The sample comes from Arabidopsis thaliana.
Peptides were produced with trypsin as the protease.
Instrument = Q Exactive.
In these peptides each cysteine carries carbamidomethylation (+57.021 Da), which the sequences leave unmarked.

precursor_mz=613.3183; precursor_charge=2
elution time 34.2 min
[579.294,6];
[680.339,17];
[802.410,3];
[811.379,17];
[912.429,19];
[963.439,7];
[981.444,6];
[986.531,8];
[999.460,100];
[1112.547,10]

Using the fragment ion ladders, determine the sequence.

The precursor is at m/z 613.3183, its charge is 2+, and its neutral mass is 1224.622 Da.

y series, C-terminal end first, starting from the mass of water plus a proton (19.018):
y? 579.294: +560.276 = an open gap
y? 680.339: +101.045 = T
y? 811.379: +131.040 = M
y? 912.429: +101.050 = T
y? 999.460: +87.031 = S
y? 1112.547: +113.087 = L/I
What remains between the final y ion and the whole peptide (MH+)? 113.08 = L/I

That gives LLSTMT<gap 560.276>; these steps do not settle the rest. Leu and Ile weigh the same, so both are written L.

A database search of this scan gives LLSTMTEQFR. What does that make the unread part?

- EQFR: calculated 560.271, observed 560.276
The peptide's calculated mass is 1224.617 Da.

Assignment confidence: 99%
Identified fragments: 579.294: y4+; 680.339: y5+; 811.379: y6+; 912.429: y7+; 999.460: y8+; 1112.547: y9+; 981.444: y8-H2O+